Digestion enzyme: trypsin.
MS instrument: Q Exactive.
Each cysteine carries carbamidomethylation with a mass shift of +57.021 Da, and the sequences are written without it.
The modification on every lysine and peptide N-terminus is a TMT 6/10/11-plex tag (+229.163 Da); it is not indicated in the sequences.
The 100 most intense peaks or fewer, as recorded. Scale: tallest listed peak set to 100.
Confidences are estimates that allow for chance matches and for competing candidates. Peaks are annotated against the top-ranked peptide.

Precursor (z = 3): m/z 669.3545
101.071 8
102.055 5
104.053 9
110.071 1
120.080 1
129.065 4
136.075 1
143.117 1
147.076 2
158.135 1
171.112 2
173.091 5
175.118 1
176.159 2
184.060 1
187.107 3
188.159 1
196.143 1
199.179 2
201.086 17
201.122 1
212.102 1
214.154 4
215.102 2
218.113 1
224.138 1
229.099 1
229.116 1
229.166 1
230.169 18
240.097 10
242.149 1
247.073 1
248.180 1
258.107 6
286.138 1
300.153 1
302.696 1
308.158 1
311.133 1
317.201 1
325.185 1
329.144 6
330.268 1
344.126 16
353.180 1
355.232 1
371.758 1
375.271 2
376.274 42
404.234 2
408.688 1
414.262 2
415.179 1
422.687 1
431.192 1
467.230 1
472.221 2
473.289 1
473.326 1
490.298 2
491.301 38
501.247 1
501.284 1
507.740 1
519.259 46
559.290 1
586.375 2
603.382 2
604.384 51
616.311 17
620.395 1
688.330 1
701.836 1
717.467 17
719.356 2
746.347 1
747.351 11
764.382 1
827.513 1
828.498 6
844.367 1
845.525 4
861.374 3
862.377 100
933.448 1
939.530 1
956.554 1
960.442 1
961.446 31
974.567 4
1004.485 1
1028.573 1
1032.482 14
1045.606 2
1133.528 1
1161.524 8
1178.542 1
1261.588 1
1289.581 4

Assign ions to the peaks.
| m/z | ion |
|---|---|
| 376.274 | y1+ |
| 491.301 | y2+ |
| 604.384 | y3+ |
| 302.696 | y3++ |
| 717.467 | y4+ |
| 845.525 | y5+ |
| 974.567 | y6+ |
| 1045.606 | y7+ |
| 317.201 | b1+ |
| 404.234 | b2+ |
| 519.259 | b3+ |
| 616.311 | b4+ |
| 747.351 | b5+ |
| 862.377 | b6+ |
| 961.446 | b7+ |
| 1032.482 | b8+ |
| 1161.524 | b9+ |
| 1289.581 | b10+ |
| 473.289 | y2-H2O+ |
| 586.375 | y3-H2O+ |
| 827.513 | y5-H2O+ |
| 828.498 | y5-NH3+ |
| 414.262 | y5-H2O++ |
| 956.554 | y6-H2O+ |
| 1028.573 | y7-NH3+ |
| 501.247 | b3-H2O+ |
| 844.367 | b6-H2O+ |
| 719.356 | a5+ |
| 933.448 | a7+ |
| 1004.485 | a8+ |
| 1133.528 | a9+ |
| 1261.588 | a10+ |
| 143.117 | int. VA-CO |
| 171.112 | int. VA |
| 173.091 | int. AE-CO |
| 187.107 | int. DV-CO |
| 201.086 | int. AE |
| 201.122 | int. LD-CO |
| 214.154 | int. QI-CO |
| 215.102 | int. DV |
| 229.099 | int. PM |
| 229.116 | int. LD |
| 240.097 | int. EQ-H2O |
| 242.149 | int. QI |
| 247.073 | int. MD |
| 258.107 | int. EQ |
| 286.138 | int. DVA |
| 300.153 | int. VAE |
| 311.133 | int. AEQ-H2O |
| 329.144 | int. AEQ |
| 344.126 | int. DPM |
| 355.232 | int. QIL |
| 415.179 | int. DVAE |
| 101.071 | Q immonium |
| 102.055 | E immonium |
| 104.053 | M immonium |
| 230.169 | intact tag |

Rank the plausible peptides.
{"SSDPMDVAEQILDK": "99%"}

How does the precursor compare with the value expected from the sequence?
The theoretical m/z is 669.3554, which gives an error of -1.3 ppm.

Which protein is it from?
VWFA domain-containing protein (NEMVEDRAFT_v1g207953, A7S7E3), residues 6992 to 7005.

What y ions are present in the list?
y1, y2, y3, y4, y5, y6 and y7.